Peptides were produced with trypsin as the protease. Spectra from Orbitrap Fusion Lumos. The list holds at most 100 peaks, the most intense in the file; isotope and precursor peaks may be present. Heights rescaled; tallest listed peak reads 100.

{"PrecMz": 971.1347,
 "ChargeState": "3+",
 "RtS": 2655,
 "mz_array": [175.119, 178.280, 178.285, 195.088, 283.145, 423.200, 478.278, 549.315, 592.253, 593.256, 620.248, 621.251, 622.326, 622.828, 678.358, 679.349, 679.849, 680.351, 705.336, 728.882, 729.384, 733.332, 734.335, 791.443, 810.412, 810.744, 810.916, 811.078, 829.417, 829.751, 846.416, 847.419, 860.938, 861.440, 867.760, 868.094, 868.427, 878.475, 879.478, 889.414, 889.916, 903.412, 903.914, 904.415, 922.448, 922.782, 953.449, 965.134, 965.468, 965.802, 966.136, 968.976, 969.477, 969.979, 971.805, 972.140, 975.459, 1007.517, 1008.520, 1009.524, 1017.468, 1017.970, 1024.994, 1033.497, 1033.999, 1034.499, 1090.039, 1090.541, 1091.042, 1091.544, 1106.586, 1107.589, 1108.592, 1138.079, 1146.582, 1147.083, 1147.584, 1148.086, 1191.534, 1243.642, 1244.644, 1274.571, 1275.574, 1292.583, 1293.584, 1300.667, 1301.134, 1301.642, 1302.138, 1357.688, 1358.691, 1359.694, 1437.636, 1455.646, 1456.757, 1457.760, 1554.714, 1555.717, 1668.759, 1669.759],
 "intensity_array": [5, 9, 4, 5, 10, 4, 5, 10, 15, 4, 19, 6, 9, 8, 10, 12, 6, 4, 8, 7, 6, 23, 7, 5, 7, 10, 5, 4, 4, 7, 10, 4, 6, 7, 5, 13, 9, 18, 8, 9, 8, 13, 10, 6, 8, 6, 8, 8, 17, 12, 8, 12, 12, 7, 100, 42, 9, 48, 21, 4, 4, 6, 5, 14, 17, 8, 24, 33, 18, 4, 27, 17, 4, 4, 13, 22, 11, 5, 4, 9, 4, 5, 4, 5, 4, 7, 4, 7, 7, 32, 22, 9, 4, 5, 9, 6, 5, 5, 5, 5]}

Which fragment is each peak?
y1 175.119; internal GH 195.088; a2 283.145; internal DGHL 423.200; y4 478.278; y5 549.315; a5 592.253; a5 isotope 593.256; b5 620.248; b5 isotope 621.251; y11++ 622.326; y11++ isotope 622.828; y6 678.358; y13++ 679.349; y13++ isotope 679.849; y13++ 2nd isotope 680.351; a6 705.336; y14++ 728.882; y14++ isotope 729.384; b6 733.332; b6 isotope 734.335; y7 791.443; y15++ 810.412; y15++ isotope 810.916; y23+++ 829.417; y23+++ isotope 829.751; b7 846.416; b7 isotope 847.419; y16++ 860.938; y16++ isotope 861.440; y24+++ 867.760; y24+++ isotope 868.094; y24+++ 2nd isotope 868.427; y8 878.475; y8 isotope 879.478; b16++ 903.412; b16++ isotope 903.914; b16++ 2nd isotope 904.415; parent-H2O+++ 965.134; parent-NH3+++ 965.468; parent-NH3+++ isotope 965.802; parent-NH3+++ 2nd isotope 966.136; y18++ 968.976; y18++ isotope 969.477; y18++ 2nd isotope 969.979; b8 975.459; y9 1007.517; y9 isotope 1008.520; y9 2nd isotope 1009.524; b18++ 1017.468; b18++ isotope 1017.970; y19++ 1033.497; y19++ isotope 1033.999; y19++ 2nd isotope 1034.499; y20++ 1090.039; y20++ isotope 1090.541; y20++ 2nd isotope 1091.042; y20++ 3rd isotope 1091.544; y10 1106.586; y10 isotope 1107.589; y10 2nd isotope 1108.592; y21++ 1146.582; y21++ isotope 1147.083; y21++ 2nd isotope 1147.584; y21++ 3rd isotope 1148.086; b10 1191.534; y11 1243.642; y11 isotope 1244.644; b11-H2O 1274.571; b11-H2O isotope 1275.574; b11 1292.583; b11 isotope 1293.584; y12 1300.667; y24++ 1301.134; y24++ isotope 1301.642; y24++ 2nd isotope 1302.138; y13 1357.688; y13 isotope 1358.691; y13 2nd isotope 1359.694; b12-H2O 1437.636; b12 1455.646; y14 1456.757; y14 isotope 1457.760; b13 1554.714; b13 isotope 1555.717; b15 1668.759; b15 isotope 1669.759

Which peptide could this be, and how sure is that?
- FYDGHLLESETYVGGHVESLEAGVFR | confident, 99%